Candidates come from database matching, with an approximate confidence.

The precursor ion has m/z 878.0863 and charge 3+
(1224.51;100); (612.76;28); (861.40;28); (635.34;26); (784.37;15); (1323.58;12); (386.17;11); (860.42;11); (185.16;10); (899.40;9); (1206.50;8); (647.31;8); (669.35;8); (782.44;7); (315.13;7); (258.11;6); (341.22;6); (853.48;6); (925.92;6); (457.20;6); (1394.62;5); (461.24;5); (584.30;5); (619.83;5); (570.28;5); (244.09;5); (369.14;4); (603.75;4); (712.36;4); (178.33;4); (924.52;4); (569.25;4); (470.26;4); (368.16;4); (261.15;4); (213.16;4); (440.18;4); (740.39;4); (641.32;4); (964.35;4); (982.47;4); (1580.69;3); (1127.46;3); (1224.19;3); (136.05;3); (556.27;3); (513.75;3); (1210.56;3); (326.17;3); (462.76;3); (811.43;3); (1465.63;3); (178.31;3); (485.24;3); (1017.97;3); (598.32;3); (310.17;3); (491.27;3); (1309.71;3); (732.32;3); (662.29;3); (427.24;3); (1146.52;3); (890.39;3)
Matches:
#1 LVQEQALAAGADAAVPC[Nethylmaleimide]N[Deamidated]HWAEGGK 0.99
Chemical formula: C114H174N32O38S; Matched intensity: 68%; Backbone bonds with an ion: 19 of 24; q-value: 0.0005; Precursor neutral mass: 2631.237 Da
Peak assignments: y3 (261.15) | y5 (461.24) | y6 (647.31) | y7 (784.37) | y8 (899.40) | y9 (1127.46) | y10 (1224.51) | y10++ (612.76) | y11 (1323.58) | y11++ (662.29) | y12 (1394.62) | y13 (1465.63) | y14 (1580.69) | y17++ (890.39) | y18++ (925.92) | y19++ (982.47) | y20++ (1017.97) | y22++ (1146.52) | y23++ (1210.56) | b2 (213.16) | b3 (341.22) | b4 (470.26) | b5 (598.32) | b6 (669.35) | b7 (782.44) | b8 (853.48) | b9 (924.52) | y10-H2O (1206.50) | y10-H2O++ (603.75) | a2 (185.16) | int GAD (244.09) | int QE (258.11) | int AGAD (315.13) | int QEQ-H2O (368.16) | int QEQ (386.17) | int QEQA (457.20) | int VQEQ (485.24)

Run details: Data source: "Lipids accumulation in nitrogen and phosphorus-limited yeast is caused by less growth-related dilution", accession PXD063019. The study covers Yarrowia lipolytica and Rhodotorula toruloides. Digestion of the proteins employed trypsin. Ion dissociation was performed by HCD.